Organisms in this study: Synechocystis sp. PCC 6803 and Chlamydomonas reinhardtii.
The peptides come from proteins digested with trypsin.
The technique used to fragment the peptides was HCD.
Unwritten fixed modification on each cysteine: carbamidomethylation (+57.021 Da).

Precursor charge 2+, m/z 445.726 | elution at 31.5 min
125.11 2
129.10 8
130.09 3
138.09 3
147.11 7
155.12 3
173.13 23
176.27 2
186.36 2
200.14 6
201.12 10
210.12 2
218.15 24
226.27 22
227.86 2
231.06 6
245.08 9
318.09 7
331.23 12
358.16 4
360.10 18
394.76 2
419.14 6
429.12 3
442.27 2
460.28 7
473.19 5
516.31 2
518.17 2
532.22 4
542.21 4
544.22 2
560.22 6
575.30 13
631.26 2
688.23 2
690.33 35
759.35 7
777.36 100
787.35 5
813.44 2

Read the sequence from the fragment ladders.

The neutral mass calculated from the precursor m/z 445.726 and charge 2+ is 889.437 Da.

y ions, from the C-terminus, starting at water plus a proton (19.018):
y1 147.11: +128.09 = K
y2 218.15: +71.04 = A
y3 331.23: +113.08 = L/I
y4 460.28: +129.05 = E
y5 575.30: +115.02 = D
y6 690.33: +115.03 = D
y7 777.36: +87.03 = S
The gap from the last y ion to the whole peptide (MH+) is 113.08, which corresponds to L/I

With a proton (1.007) as the starting point, the b ladder from the N-terminus reads:
b2 201.12: +200.11 = a gap (could be L/I + S, or T + V, in either order)
b? 560.22: +359.10 = a gap that this step does not resolve
Subtracting water and the last b ion from MH+: 312.21 = tentatively R + R

So the match is LSDDEIAK, and its mass works out to 889.439 Da. Note that the steps do not separate L from I.

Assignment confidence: 0.99
Marked peaks: 147.11 = y1, 218.15 = y2, 331.23 = y3, 460.28 = y4, 575.30 = y5, 690.33 = y6, 777.36 = y7, 201.12 = b2, 560.22 = b5, 129.10 = y1-H2O, 130.09 = y1-NH3, 200.14 = y2-H2O, 442.27 = y4-H2O, 759.35 = y7-H2O, 542.21 = b5-H2O, 173.13 = a2, 532.22 = a5, 231.06 = internal DD, 245.08 = internal DE, 318.09 = internal SDD, 358.16 = internal DEI, 360.10 = internal DDE, 473.19 = internal DDEI